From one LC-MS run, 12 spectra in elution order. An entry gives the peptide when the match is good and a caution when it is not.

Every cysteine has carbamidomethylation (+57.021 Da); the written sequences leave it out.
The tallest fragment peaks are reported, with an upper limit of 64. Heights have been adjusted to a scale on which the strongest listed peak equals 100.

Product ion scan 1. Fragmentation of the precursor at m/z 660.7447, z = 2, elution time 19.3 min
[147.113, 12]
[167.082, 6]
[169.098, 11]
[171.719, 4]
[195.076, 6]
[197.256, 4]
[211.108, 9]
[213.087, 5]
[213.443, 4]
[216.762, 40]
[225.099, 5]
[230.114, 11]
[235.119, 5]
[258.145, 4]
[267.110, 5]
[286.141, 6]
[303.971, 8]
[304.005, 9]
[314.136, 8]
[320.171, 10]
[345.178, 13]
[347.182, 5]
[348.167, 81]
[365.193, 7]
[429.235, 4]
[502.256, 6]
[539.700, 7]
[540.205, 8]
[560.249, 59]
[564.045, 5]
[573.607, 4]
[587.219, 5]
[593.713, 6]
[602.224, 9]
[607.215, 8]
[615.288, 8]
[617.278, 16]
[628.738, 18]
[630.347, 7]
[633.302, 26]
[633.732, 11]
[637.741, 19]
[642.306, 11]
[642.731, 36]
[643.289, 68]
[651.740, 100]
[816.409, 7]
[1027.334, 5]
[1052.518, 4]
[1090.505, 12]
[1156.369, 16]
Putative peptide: unknown

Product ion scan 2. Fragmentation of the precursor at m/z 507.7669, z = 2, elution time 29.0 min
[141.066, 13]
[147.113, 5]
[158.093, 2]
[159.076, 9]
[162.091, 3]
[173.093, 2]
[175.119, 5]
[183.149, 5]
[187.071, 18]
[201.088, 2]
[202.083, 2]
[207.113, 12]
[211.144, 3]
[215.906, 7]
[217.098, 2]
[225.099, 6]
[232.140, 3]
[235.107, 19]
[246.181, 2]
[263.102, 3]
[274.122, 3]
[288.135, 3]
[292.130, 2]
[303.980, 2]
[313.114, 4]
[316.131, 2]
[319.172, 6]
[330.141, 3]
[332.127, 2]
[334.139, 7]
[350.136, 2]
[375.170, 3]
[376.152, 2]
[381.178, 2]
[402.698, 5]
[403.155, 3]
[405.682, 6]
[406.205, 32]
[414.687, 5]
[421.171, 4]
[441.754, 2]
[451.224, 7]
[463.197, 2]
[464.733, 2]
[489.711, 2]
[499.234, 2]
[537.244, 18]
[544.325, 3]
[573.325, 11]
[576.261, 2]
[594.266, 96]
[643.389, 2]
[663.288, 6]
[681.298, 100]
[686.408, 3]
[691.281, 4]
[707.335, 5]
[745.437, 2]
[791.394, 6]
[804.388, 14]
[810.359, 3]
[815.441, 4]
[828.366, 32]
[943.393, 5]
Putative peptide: no reliable match
Several fragments fit a peptide of similar m/z: ADFSGMSSGR, charge 2, m/z 507.72; its peaks: 175.119 [y1] | 187.071 [b2] | 232.140 [y2] | 319.172 [y3] | 334.139 [b3] | 406.205 [y4] | 421.171 [b4] | 537.244 [y5] | 594.266 [y6] | 681.298 [y7] | 828.366 [y8] | 943.393 [y9]

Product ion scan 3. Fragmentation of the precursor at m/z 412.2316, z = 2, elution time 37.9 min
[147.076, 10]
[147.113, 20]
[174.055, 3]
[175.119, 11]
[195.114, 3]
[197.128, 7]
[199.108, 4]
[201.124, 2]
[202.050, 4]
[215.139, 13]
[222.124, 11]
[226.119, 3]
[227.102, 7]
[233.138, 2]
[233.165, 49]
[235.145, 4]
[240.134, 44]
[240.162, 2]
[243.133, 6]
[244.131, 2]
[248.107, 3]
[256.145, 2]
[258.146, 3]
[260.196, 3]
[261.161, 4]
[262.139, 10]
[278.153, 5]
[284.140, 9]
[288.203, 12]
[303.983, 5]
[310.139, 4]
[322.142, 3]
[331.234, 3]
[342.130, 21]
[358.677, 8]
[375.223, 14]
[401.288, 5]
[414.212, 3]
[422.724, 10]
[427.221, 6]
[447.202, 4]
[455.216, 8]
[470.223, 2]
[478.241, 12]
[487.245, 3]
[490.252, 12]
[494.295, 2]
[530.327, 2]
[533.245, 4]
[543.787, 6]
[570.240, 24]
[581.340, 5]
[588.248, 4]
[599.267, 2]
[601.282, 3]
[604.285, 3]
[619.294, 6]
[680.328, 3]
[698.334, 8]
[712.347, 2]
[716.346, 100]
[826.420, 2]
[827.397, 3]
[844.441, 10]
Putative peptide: EISYAIK
Match confidence: likely, 70%
Marked peaks: 147.113 [y1] | 260.196 [y2] | 331.234 [y3] | 494.295 [y4] | 243.133 [b2] | 215.139 [a2]
Probable co-eluting peptide: FIEKPEDLDK, charge 3, m/z 411.88; its peaks: 261.161 [b2] | 262.139 [y2] | 375.223 [y3] | 490.252 [y4] | 619.294 [y5] | 716.346 [y6] | 844.441 [y7]

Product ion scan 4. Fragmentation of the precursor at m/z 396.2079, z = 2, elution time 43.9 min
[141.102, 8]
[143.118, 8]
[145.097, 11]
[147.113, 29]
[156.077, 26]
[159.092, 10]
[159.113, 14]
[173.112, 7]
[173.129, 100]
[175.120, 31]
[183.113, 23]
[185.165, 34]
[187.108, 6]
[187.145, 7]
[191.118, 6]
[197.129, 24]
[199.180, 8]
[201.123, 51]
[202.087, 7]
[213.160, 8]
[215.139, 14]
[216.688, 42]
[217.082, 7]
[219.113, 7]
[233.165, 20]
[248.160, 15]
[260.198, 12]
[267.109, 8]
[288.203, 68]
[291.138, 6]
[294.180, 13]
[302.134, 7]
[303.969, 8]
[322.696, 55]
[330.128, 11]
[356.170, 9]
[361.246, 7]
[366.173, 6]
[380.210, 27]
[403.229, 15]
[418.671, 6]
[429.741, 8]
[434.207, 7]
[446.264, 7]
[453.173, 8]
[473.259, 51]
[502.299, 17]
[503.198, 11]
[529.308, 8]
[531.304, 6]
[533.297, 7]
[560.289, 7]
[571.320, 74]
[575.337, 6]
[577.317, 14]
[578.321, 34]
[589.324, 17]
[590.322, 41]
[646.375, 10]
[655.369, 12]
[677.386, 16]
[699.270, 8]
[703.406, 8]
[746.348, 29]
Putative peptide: unassigned

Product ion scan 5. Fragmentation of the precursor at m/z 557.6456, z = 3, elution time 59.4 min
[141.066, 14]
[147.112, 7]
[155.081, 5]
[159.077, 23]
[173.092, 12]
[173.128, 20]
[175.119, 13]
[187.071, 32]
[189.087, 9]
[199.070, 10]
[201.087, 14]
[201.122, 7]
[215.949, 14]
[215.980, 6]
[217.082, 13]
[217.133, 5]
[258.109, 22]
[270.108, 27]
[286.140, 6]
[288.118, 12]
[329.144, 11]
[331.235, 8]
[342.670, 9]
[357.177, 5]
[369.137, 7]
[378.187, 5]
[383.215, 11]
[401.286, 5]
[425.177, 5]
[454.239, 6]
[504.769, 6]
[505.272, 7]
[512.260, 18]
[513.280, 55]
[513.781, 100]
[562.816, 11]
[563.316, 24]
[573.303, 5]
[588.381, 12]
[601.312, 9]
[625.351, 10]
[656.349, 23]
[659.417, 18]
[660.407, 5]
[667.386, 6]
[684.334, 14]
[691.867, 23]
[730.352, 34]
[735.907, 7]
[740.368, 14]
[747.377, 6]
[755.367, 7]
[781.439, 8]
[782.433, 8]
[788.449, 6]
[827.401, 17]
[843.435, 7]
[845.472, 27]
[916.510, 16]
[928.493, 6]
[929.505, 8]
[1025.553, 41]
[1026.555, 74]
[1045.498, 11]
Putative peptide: unassigned

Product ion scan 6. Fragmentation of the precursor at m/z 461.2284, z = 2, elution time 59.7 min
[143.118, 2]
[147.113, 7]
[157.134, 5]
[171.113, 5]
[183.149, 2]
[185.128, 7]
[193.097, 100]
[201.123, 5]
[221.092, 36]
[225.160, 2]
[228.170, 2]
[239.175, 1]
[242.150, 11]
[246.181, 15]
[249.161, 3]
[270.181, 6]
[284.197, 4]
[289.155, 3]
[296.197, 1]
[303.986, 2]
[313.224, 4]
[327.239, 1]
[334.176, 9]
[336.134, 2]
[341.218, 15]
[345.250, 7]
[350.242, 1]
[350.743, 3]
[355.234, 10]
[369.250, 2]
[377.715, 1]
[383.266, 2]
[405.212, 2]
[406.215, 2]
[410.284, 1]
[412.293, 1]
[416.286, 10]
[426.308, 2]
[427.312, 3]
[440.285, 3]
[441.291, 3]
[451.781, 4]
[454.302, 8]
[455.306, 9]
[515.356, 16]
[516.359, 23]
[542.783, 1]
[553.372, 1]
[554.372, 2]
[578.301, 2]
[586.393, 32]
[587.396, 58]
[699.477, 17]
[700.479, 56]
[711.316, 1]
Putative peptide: GIVDCMVK
Match confidence: unlikely, 25%
Marked peaks: 147.113 [y1] | 246.181 [y2] | 171.113 [b2] | 270.181 [b3] | 228.170 [y2-H2O] | 143.118 [a2]
Probable co-eluting peptide: GYLAVAVVK, charge 2, m/z 460.28; its peaks: 221.092 [b2] | 334.176 [b3] | 345.250 [y3] | 405.212 [b4] | 416.286 [y4] | 515.356 [y5] | 586.393 [y6] | 699.477 [y7]

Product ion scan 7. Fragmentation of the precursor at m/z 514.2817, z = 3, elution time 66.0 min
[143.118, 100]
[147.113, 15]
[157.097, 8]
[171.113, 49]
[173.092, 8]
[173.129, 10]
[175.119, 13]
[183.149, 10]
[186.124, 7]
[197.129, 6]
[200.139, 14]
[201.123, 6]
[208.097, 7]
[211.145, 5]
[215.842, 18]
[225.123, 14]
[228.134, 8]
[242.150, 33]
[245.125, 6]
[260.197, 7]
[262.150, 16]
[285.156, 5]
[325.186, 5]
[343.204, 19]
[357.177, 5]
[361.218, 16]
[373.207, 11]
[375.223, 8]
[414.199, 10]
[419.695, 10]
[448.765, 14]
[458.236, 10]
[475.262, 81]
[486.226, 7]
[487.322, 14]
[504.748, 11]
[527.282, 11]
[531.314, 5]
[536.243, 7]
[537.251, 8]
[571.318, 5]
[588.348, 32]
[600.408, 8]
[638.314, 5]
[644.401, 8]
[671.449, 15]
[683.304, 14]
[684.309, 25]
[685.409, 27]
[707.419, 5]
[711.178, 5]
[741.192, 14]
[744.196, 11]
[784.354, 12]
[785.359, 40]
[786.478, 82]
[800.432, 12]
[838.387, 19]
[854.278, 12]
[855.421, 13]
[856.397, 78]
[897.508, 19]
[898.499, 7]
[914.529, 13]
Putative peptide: none found

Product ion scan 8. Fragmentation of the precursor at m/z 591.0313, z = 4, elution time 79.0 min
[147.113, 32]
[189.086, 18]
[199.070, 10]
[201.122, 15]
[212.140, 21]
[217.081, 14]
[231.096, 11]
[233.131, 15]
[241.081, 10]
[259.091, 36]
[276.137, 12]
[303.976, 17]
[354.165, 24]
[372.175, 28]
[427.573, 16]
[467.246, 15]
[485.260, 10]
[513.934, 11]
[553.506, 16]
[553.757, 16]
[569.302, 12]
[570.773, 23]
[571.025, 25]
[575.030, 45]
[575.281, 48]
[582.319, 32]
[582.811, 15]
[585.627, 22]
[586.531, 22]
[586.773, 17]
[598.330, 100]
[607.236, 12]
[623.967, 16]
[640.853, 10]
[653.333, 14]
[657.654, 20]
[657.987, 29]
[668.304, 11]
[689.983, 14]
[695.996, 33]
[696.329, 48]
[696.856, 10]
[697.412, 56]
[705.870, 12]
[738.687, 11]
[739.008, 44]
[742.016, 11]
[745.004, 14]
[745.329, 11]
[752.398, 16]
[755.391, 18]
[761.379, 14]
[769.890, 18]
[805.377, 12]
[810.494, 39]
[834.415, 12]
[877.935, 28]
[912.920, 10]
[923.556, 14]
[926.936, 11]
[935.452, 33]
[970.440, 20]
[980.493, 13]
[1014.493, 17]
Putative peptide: no peptide assigned

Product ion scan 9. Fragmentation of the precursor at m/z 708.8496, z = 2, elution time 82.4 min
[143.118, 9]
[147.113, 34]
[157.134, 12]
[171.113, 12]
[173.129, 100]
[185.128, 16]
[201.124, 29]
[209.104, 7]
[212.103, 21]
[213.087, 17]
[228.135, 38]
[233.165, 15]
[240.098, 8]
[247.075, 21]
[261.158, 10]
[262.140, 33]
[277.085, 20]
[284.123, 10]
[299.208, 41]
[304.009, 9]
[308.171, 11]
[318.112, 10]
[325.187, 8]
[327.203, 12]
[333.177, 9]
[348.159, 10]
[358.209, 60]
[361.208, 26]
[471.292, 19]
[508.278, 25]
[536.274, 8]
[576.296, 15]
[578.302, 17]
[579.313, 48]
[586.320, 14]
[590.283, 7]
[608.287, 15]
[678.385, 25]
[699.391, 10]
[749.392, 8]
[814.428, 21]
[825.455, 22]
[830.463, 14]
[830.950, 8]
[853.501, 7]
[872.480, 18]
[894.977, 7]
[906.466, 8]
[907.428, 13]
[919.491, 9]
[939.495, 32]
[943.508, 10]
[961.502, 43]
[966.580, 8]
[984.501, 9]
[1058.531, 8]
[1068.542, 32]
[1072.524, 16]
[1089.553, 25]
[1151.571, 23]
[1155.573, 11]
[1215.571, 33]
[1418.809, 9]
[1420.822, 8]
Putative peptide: unidentified
Several fragments fit a peptide of similar m/z: TVM[Oxidation]ENFVAFVDK, charge 2, m/z 708.35; its peaks: 147.113 [y1] | 201.124 [b2] | 262.140 [y2] | 348.159 [b3] | 361.208 [y3] | 508.278 [y4] | 579.313 [y5] | 678.385 [y6] | 825.455 [y7] | 939.495 [y8] | 1068.542 [y9] | 1215.571 [y10]

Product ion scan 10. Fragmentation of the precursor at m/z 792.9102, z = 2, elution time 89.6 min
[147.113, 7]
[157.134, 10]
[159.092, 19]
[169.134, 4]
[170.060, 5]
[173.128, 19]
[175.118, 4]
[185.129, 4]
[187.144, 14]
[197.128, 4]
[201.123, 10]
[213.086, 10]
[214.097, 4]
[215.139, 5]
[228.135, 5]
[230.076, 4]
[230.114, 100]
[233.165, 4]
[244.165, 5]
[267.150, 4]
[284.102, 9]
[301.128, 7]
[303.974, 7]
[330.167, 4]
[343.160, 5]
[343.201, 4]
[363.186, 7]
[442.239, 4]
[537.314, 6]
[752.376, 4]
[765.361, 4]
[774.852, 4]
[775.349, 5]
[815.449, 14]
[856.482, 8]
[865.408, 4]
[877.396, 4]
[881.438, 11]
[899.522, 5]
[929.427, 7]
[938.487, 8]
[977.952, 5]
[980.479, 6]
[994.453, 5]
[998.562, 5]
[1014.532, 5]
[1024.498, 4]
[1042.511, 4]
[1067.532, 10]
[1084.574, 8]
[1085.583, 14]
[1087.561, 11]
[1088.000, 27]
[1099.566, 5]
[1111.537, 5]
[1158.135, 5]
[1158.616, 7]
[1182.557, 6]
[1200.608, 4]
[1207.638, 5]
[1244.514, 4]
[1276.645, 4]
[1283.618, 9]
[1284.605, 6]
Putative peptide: ILDTADENGLLSLPN
Match confidence: likely, 65%
Marked peaks: 230.114 [y2] | 343.201 [y3] | 929.427 [b9] | 1042.511 [b10] | 213.086 [y2-NH3] | 938.487 [y9-H2O] | 1024.498 [b10-H2O] | 330.167 [internal LDT]

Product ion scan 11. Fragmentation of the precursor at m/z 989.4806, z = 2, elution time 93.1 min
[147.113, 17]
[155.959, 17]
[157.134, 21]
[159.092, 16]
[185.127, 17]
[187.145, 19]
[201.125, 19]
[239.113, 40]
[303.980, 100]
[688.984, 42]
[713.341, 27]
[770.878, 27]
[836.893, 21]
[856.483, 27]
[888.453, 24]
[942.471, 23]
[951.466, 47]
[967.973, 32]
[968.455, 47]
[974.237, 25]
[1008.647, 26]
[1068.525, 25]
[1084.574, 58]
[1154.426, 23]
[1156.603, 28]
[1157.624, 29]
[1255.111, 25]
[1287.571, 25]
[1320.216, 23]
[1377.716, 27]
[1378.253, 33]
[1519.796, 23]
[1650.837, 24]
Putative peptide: none found

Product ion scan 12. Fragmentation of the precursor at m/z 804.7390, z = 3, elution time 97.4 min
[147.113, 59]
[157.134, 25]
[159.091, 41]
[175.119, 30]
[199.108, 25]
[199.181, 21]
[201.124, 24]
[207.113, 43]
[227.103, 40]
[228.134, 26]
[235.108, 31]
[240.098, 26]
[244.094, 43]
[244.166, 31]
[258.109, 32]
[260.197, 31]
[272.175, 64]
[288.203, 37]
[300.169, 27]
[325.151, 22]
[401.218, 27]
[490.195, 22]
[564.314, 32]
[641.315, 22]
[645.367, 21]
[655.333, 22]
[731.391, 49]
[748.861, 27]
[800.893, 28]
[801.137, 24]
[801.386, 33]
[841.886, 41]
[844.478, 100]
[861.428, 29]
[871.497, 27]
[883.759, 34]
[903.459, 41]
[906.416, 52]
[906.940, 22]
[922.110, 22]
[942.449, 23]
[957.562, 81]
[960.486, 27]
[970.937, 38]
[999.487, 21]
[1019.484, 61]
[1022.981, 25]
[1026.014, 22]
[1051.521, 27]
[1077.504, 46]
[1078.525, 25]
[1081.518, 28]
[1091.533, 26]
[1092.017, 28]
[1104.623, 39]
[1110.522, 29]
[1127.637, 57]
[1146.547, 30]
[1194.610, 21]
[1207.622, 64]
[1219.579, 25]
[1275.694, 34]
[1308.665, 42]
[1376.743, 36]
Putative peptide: unidentified

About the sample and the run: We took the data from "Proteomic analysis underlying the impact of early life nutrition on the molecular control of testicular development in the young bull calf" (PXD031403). The material is from Bos taurus. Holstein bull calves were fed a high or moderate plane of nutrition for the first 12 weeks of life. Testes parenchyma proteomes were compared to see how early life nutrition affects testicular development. The sample: material: testes parenchyma. Digested with trypsin. Instrument and fragmentation method: Q Exactive, HCD.